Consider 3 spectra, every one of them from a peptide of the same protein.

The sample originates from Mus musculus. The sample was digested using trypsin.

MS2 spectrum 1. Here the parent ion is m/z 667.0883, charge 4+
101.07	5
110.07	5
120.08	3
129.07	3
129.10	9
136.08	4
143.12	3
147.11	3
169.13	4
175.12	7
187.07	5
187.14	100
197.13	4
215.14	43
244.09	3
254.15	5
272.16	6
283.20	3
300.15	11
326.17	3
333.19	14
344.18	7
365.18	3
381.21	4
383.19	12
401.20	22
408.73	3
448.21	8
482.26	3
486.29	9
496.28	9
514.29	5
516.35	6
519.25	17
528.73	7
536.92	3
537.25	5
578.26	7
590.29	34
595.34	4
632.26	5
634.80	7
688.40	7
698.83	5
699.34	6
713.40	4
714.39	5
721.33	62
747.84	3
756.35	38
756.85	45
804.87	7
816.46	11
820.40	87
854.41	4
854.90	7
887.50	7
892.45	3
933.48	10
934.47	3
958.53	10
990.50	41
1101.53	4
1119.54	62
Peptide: RADSSDWTHVLQDPVAAGAGDAGLKK - 0.99
Annotated peaks: b13(2+)+i at 756.85 | b13(2+) at 756.35 | y9 at 816.46 | y11 at 958.53 | y1-18 at 129.10 | b9(2+) at 528.73 | b10(2+) at 578.26 | b14(2+) at 804.87 | y10 at 887.50 | y7 at 688.40 | b11(2+) at 634.80 | y5 at 516.35 | b12(2+)+i at 699.34 | b12(2+) at 698.83 | Imm-Q at 101.07 | b14(3+)+i at 537.25 | b6 at 632.26 | Imm-H at 110.07 | b15(2+) at 854.41 | b13-17(2+) at 747.84 | b14(3+) at 536.92 | y9(2+) at 408.73 | y1 at 147.11
Likely co-fragmented peptide: TIEGIVMAADSAR, charge 2, m/z 667.34; its peaks: y1 at 175.12 | b2 at 215.14 | y3 at 333.19 | b3 at 344.18 | b4 at 401.20 | y4 at 448.21 | b5 at 514.29 | y5 at 519.25 | y6 at 590.29 | y7 at 721.33 | y8 at 820.40 | y9 at 933.48 | y10 at 990.50 | y11 at 1119.54

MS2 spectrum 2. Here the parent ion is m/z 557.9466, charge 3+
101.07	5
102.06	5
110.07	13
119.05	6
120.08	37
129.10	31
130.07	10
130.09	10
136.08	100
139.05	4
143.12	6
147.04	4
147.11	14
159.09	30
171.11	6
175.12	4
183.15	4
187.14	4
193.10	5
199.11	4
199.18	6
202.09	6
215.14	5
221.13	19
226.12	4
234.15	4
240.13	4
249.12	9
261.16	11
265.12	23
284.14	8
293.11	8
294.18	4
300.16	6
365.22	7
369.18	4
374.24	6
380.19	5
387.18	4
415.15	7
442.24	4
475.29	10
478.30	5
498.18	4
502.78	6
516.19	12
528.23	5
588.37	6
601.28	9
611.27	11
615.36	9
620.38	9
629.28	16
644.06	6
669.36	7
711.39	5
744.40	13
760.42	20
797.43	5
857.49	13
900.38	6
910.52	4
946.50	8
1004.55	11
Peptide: TPSDDLPWGDLTLNK - 0.99
Annotated peaks: y1-18 at 129.10 | Imm-W at 159.09 | y7 at 760.42 | b6 at 629.28 | y1 at 147.11 | b5 at 516.19 | y2 at 261.16 | b6-18 at 611.27 | y4 at 475.29 | y1-17 at 130.09 | a6 at 601.28 | y8 at 946.50 | int(PSDD) at 415.15 | a2 at 171.11 | y5 at 588.37 | y3 at 374.24 | int(PSDDL) at 528.23 | b5-18 at 498.18 | int(GDLT) at 387.18 | b2 at 199.11

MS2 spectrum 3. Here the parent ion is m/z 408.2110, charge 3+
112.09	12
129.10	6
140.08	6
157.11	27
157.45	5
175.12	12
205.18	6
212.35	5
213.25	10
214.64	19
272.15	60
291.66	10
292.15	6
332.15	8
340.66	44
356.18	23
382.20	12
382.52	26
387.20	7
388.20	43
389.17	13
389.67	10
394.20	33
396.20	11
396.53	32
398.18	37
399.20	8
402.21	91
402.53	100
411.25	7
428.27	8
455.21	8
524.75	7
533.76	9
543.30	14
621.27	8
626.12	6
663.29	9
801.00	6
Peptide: RHDRDDRPR - 0.85
Annotated peaks: p-17(3+) at 402.53 | p-18(3+) at 402.21 | y4(2+) at 272.15 | b5(2+) at 340.66 | b6(2+) at 398.18 | y1-18 at 157.11 | y8(3+) at 356.18 | y3(2+) at 214.64 | y4 at 543.30 | b6-18(2+) at 389.17 | y1 at 175.12 | Imm-R-17 at 112.09 | b6-17(2+) at 389.67 | y8(2+) at 533.76 | b5-17 at 663.29 | y3 at 428.27 | y6-17(2+) at 399.20 | b5-17(2+) at 332.15 | y3-17 at 411.25 | b8(2+) at 524.75

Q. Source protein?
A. Junctional sarcoplasmic reticulum protein 1 (Jsrp1, Q3MI48).

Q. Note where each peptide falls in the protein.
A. RADSSDWTHVLQDPVAAGAGDAGLKK (44-69), TPSDDLPWGDLTLNK (116-130), RHDRDDRPR (316-324).

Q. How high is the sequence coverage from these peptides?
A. Coverage 15% (50/332 residues).